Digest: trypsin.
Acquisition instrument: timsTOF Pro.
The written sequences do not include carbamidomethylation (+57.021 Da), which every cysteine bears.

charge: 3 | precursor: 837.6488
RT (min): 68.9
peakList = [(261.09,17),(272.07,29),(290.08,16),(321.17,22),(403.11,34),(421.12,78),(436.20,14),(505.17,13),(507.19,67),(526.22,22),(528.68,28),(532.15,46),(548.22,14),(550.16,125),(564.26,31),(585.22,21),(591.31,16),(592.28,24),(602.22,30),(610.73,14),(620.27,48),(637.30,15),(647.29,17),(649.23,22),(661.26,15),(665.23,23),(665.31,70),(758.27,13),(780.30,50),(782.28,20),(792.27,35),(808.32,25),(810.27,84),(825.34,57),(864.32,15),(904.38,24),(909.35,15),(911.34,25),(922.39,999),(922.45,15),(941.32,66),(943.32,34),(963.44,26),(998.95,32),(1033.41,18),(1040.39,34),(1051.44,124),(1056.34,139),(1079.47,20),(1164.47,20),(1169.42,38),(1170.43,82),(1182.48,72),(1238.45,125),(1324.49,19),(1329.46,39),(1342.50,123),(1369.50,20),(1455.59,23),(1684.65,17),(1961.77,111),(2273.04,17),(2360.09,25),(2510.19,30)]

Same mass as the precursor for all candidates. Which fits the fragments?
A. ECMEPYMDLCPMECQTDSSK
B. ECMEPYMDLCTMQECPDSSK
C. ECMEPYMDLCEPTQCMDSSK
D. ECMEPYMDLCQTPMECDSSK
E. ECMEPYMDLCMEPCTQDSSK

Answer E: ECMEPYMDLCMEPCTQDSSK. b and y ion matches: 16 for A, 14 for B, 14 for C, 14 for D and 20 for E.

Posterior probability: 99%
Assigned peaks:
b2-H2O+	272.07
b2+	290.08
y3+	321.17
b3-H2O+	403.11
b3+	421.12
y4+	436.20
int. CTQD	505.17
int. PYMD	507.19
y9++	526.22
b4-H2O+	532.15
b4+	550.16
y5+	564.26
int. PCTQD	602.22
int. PYMDL	620.27
y6+	665.31
int. PYMDLC	780.30
a6+	782.28
b6-H2O+	792.27
y7-NH3+	808.32
b6+	810.27
y7+	825.34
y8-H2O+	904.38
y8+	922.39
b7+	941.32
y9-H2O+	1033.41
y9+	1051.44
b8+	1056.34
y10-H2O+	1164.47
b9+	1169.42
y10+	1182.48
y11-H2O+	1324.49
b10+	1329.46
y11+	1342.50
y12+	1455.59
y16+	1961.77